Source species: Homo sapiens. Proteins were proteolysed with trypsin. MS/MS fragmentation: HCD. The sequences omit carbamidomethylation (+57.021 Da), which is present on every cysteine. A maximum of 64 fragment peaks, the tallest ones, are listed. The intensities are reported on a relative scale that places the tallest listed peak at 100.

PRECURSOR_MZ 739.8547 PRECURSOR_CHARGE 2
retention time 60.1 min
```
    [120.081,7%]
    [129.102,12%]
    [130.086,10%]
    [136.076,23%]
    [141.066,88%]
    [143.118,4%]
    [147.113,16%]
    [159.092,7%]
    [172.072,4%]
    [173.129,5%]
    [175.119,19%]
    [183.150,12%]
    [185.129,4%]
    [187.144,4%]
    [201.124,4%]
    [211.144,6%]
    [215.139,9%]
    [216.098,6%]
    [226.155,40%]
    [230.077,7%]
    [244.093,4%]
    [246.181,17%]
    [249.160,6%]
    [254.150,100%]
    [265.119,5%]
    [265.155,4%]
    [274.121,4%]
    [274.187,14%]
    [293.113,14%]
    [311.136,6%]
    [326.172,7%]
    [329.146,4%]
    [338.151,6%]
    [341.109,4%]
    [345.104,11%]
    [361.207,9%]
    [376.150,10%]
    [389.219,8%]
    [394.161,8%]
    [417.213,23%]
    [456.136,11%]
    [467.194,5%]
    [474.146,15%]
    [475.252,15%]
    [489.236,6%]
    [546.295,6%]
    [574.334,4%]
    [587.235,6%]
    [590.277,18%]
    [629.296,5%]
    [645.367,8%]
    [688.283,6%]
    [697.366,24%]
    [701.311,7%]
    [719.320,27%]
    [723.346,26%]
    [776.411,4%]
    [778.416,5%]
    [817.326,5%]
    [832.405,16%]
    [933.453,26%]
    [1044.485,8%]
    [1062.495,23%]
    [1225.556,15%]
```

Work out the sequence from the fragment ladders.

Neutral precursor mass: 1477.695 Da, from m/z 739.8547 at charge 2+.

y ions in order from the C-terminus, measured from water plus a proton (19.018):
y1 147.113: +128.095 = K
y2 246.181: +99.068 = V
y3 361.207: +115.026 = D
y4 475.252: +114.045 = N
y5 590.277: +115.025 = D
y6 719.320: +129.043 = E
y7 832.405: +113.085 = L/I
y8 933.453: +101.048 = T
y9 1062.495: +129.042 = E
y10 1225.556: +163.061 = Y
Last y -> MH+ (whole peptide): 253.15 = a gap that fits P + R (order open)

b ions, from the N-terminus, starting at a proton (1.007):
b1 141.066: +140.059 = P with the terminal +43.01
b2 254.150: +113.084 = L/I
b3 417.213: +163.063 = Y

(+43.01)-PLYETIEDNDVK is the matched peptide, and its calculated mass is 1477.694 Da. Note that the steps do not separate L from I.

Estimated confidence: 99%
Peak identities: y(1)-H2O at 129.102 | y(1)-NH3 at 130.086 | Y immonium at 136.076 | b(1) at 141.066 | y(1) at 147.113 | int(TI-CO) at 187.144 | int(TI) at 215.139 | a(2) at 226.155 | int(DN) at 230.077 | y(2) at 246.181 | b(2) at 254.150 | int(YE-CO) at 265.119 | int(YE) at 293.113 | int(NDV) at 329.146 | int(DND) at 345.104 | y(3) at 361.207 | int(YET-H2O) at 376.150 | a(3) at 389.219 | int(YET) at 394.161 | b(3) at 417.213 | int(EDND) at 474.146 | y(4) at 475.252 | y(5) at 590.277 | b(5)-H2O at 629.296 | y(6)-H2O at 701.311 | y(6) at 719.320 | y(7) at 832.405 | y(8) at 933.453 | y(9)-H2O at 1044.485 | y(9) at 1062.495 | y(10) at 1225.556